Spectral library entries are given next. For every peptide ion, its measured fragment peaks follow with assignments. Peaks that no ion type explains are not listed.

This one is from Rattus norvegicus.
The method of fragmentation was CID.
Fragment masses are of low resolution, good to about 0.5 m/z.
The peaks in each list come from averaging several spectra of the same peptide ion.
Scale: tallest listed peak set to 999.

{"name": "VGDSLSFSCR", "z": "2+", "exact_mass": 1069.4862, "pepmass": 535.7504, "msms": [[272.2, 67, "b_3"], [278.1, 40, "y_2"], [359.3, 112, "b_4"], [360.3, 32, "b_4 13C"], [365.2, 159, "y_3"], [454.2, 141, "b_5-H2O"], [472.2, 251, "b_5"], [512.3, 301, "y_4"], [513.4, 65, "y_4 13C"], [526.6, 999, "p-H2O(2+)"], [559.3, 33, "b_6"], [599.3, 993, "y_5"], [600.4, 94, "y_5 13C"], [688.4, 39, "b_7-H2O"], [712.3, 216, "y_6"], [799.4, 167, "y_7"], [914.4, 158, "y_8"], [971.4, 99, "y_9"]]}
Chance of being right: 99%

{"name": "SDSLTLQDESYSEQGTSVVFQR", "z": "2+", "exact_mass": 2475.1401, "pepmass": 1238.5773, "msms": [[450.4, 615, "y_3"], [549.4, 735, "y_4"], [550.4, 182, "y_4 13C"], [648.5, 263, "y_5"], [735.5, 496, "y_6"], [736.6, 173, "y_6 13C"], [836.6, 194, "y_7"], [860.2, 194, "b_8"], [893.5, 890, "y_8"], [894.5, 312, "y_8 13C"], [987.2, 195, "y_17(2+)"], [1004.5, 209, "y_9-NH3"], [1021.5, 787, "y_9"], [1022.6, 377, "y_9 13C"], [1037.6, 234, "y_18(2+)"], [1137.6, 239, "y_20(2+)"], [1150.6, 431, "y_10"], [1151.6, 218, "y_10 13C"], [1221.4, 999, "b_11-H2O"], [1222.4, 334, "b_11-H2O 13C"], [1400.6, 490, "y_12"], [1401.6, 301, "y_12 13C"], [1455.5, 221, "b_13"], [1487.6, 640, "y_13"], [1488.6, 360, "y_13 13C"], [1583.5, 297, "b_14"], [1584.5, 215, "b_14 13C"], [1616.6, 447, "y_14"], [1617.7, 310, "y_14 13C"], [1731.7, 670, "y_15"], [1732.7, 511, "y_15 13C"], [1741.5, 213, "b_16"], [1842.8, 221, "y_16-NH3"], [1859.8, 309, "y_16"], [1860.9, 318, "y_16 13C"], [1909.7, 333, "b_18-H2O"], [1927.8, 298, "b_18"], [1928.7, 201, "b_18 13C"], [1973.1, 179, "y_17"], [1973.9, 191, "y_17 13C"]]}
Chance of being right: 99%